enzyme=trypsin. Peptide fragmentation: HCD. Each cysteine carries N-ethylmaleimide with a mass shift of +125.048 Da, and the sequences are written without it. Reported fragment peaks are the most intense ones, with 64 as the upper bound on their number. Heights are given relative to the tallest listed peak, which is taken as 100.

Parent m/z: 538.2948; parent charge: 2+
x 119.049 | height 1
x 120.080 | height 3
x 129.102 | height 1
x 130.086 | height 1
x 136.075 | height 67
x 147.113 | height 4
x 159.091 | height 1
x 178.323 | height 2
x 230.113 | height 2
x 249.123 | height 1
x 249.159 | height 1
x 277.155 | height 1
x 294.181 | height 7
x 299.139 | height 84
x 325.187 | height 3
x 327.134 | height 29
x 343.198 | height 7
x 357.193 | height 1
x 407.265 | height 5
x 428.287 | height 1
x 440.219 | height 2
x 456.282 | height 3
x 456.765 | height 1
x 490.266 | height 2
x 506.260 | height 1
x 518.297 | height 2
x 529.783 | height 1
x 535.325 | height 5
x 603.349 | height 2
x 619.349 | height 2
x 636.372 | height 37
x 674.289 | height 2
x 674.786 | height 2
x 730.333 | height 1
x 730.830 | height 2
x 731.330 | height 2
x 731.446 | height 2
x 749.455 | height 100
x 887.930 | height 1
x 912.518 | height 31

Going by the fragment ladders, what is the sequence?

A neutral mass of 1074.575 Da follows from the precursor at m/z 538.2948 with charge 2+.

From a start of water plus a proton (19.018), the y ions read from the C-terminal end:
y1 147.113: +128.095 = K
y2 294.181: +147.068 = F
y3 407.265: +113.084 = L/I
y4 535.325: +128.060 = Q
y5 636.372: +101.047 = T
y6 749.455: +113.083 = L/I
y7 912.518: +163.063 = Y
Mass difference, last y ion to MH+: 163.06 = Y

The b series is read from the N-terminus and starts from a proton (1.007):
b2 327.134: +326.127 = maybe Y + Y
b3 440.219: +113.085 = L/I

The matched sequence, YYITQLFK, has a theoretical mass of 1074.575 Da. The mass differences alone cannot distinguish L from I.

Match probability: 0.99
Assigned peaks: y1 = 147.11, y2 = 294.18, y3 = 407.27, y4 = 535.33, y5 = 636.37, y6 = 749.46, y7 = 912.52, y7 2+ = 456.77, b2 = 327.13, b3 = 440.22, y1-H2O = 129.10, y1-NH3 = 130.09, y2-NH3 = 277.16, y4-NH3 = 518.30, y5-NH3 = 619.35, y6-H2O = 731.45, a2 = 299.14, p-NH3 2+ = 529.78, int. TQ = 230.11, int. ITQ-H2O = 325.19, int. ITQ = 343.20, int. ITQL = 456.28, int. TQLF = 490.27, int. YITQ = 506.26, Imm-F = 120.08, Imm-Y = 136.08